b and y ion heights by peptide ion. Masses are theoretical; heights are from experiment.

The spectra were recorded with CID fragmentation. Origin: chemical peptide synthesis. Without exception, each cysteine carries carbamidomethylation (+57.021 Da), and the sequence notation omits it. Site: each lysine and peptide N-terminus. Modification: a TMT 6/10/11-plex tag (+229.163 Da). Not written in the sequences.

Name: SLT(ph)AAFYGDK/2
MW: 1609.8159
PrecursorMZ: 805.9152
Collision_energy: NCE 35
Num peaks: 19
317.202 7 b1
376.276 46 y1
430.286 8 b2
491.303 3 y2
548.324 8 y3
591.276 1 y8++
611.300 3 b3
682.337 4 b4
711.387 100 y4
753.375 12 b5
858.456 21 y5
900.443 8 b6
929.493 18 y6
1000.530 54 y7
1063.506 5 b7
1120.528 2 b8
1181.544 7 y8
1235.555 20 b9
1294.628 3 y9

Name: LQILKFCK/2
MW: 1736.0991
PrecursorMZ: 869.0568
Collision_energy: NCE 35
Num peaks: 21
343.254 36 b1
376.276 25 y1
471.313 81 b2
520.820 13 y4++
527.873 14 b5++
536.306 43 y2
577.362 20 y5++
584.397 62 b3
601.407 11 b6++
633.904 22 y6++
681.423 20 b7++
683.375 99 y3
697.481 89 b4
697.933 30 y7++
1040.633 87 y4
1054.739 72 b5
1153.717 100 y5
1201.807 34 b6
1266.801 52 y6
1361.838 14 b7
1394.859 54 y7

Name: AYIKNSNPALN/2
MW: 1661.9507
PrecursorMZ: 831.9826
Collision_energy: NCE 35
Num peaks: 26
301.207 2 b1
317.182 2 y3
414.235 5 y4
464.271 5 b2
524.831 3 b5++
528.278 18 y5
543.809 11 y8++
568.347 4 b6++
577.355 5 b3
600.351 2 y9++
615.310 2 y6
625.369 38 b7++
673.895 43 b8++
681.883 4 y10++
709.414 71 b9++
729.353 2 y7
765.956 100 b10++
934.613 3 b4
1048.656 2 b5
1086.610 3 y8
1135.688 4 b6
1199.695 1 y9
1249.730 17 b7
1346.783 7 b8
1362.758 2 y10
1417.820 2 b9

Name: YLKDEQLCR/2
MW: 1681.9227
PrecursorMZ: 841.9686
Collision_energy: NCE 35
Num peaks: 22
335.150 1 y2
393.234 6 b1
448.234 2 y3
489.805 9 b4++
506.318 4 b2
554.326 3 b5++
576.292 21 y4
589.313 1 y7++
618.355 8 b6++
645.856 6 y8++
674.897 10 b7++
705.335 94 y5
754.913 12 b8++
820.362 12 y6
863.576 8 b3
978.602 100 b4
1107.645 15 b5
1177.620 7 y7
1235.704 3 b6
1290.704 7 y8
1348.788 3 b7
1508.818 8 b8

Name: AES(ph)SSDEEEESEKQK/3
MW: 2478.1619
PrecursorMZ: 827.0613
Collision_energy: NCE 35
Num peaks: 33
301.207 6 b1
376.276 23 y1
430.250 17 b2
431.300 22 y3++
495.821 8 y4++
504.334 12 y2
539.337 33 y5++
597.248 6 b3
603.858 29 y6++
668.380 27 y7++
684.280 4 b4
732.901 36 y8++
771.312 14 b5
797.422 100 y9++
854.936 12 y10++
861.592 8 y3
886.339 17 b6
898.452 24 y11++
941.968 93 y12++
988.425 7 b13++
990.635 7 y4
1015.382 4 b7
1025.467 14 y13++
1052.454 7 b14++
1077.667 9 y5
1089.988 4 y14++
1144.424 7 b8
1206.709 2 y6
1273.467 4 b9
1335.752 2 y7
1402.510 4 b10
1464.795 1 y8
1618.584 1 b12

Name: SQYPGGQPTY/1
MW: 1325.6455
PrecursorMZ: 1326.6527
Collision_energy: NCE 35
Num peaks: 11
445.261 9 b2
608.324 33 b3
705.377 2 b4
719.336 21 y7
762.398 5 b5
819.420 13 b6
882.399 8 y8
947.478 100 b7
1010.458 1 y9
1044.531 2 b8
1145.579 15 b9

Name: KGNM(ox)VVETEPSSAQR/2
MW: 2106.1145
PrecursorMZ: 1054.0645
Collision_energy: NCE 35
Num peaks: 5
645.331 100 y6
875.422 40 y8
1004.464 40 y9
1462.798 60 b9
1463.679 40 y13

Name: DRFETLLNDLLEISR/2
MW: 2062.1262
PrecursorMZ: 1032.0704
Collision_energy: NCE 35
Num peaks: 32
345.197 8 b1
375.235 8 y3
501.298 3 b2
504.278 3 y4
593.346 3 y10++
609.838 3 b8++
617.362 3 y5
648.367 6 b3
667.351 25 b9++
723.893 14 b10++
730.446 81 y6
777.409 17 b4
780.435 8 b11++
845.473 61 y7
859.975 100 y14++
878.457 6 b5
901.498 25 b13++
945.015 14 b14++
959.516 11 y8
991.541 22 b6
1072.600 6 y9
1104.625 6 b7
1185.684 8 y10
1218.668 6 b8
1286.731 22 y11
1333.695 64 b9
1415.774 6 y12
1446.779 3 b10
1559.863 6 b11
1562.842 8 y13
1688.906 8 b12
1889.022 6 b14

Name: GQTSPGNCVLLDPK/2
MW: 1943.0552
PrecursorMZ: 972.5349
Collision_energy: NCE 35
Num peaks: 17
376.276 4 y1
415.250 2 b2
473.328 83 y2
516.298 2 b3
588.355 3 y3
603.330 6 b4
701.440 1 y4
814.524 2 y5
871.447 2 b7
1031.478 2 b8
1130.546 4 b9
1243.630 4 b10
1244.687 2 y9
1341.740 5 y10
1356.714 8 b11
1428.772 1 y11
1471.741 100 b12

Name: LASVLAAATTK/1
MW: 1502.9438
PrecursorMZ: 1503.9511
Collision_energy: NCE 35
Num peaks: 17
477.323 8 y2
501.323 22 b3
578.371 21 y3
600.392 43 b4
649.408 25 y4
713.476 77 b5
720.445 26 y5
784.513 92 b6
791.482 27 y6
855.550 100 b7
904.567 27 y7
926.587 77 b8
1003.635 9 y8
1027.635 25 b9
1090.667 19 y9
1128.683 3 b10
1161.704 24 y10

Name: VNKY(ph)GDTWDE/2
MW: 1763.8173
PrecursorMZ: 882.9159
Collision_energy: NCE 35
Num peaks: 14
329.239 5 b1
443.282 3 b2
550.214 2 y4
608.312 75 b6++
658.836 5 b7++
665.241 1 y5
751.876 6 b8++
800.539 15 b3
809.389 100 b9++
965.292 1 y7
1043.569 1 b4
1215.618 4 b6
1322.550 3 y8
1436.593 5 y9

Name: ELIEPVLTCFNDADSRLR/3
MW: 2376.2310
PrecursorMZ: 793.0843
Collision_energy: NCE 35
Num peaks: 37
266.172 69 y4++
288.203 6 y2
323.685 4 y5++
359.213 69 b1
416.717 2 y7++
444.304 4 y3
472.297 23 b2
473.739 8 y8++
531.336 20 y4
547.273 7 y9++
585.381 29 b3
627.288 6 y10++
646.363 2 y5
677.812 8 y11++
714.424 100 b4
717.400 12 y6
734.354 8 y12++
811.476 6 b5
832.427 77 y7
896.936 13 y15++
910.545 46 b6
946.470 3 y8
953.478 22 y16++
1010.020 41 y17++
1023.629 20 b7
1045.525 22 b16++
1093.538 6 y9
1102.067 31 b17++
1124.676 9 b8
1253.569 1 y10
1284.707 2 b9
1354.617 2 y11
1431.776 2 b10
1545.818 1 b11
1660.845 14 b12
1663.822 2 y14
1846.909 11 b14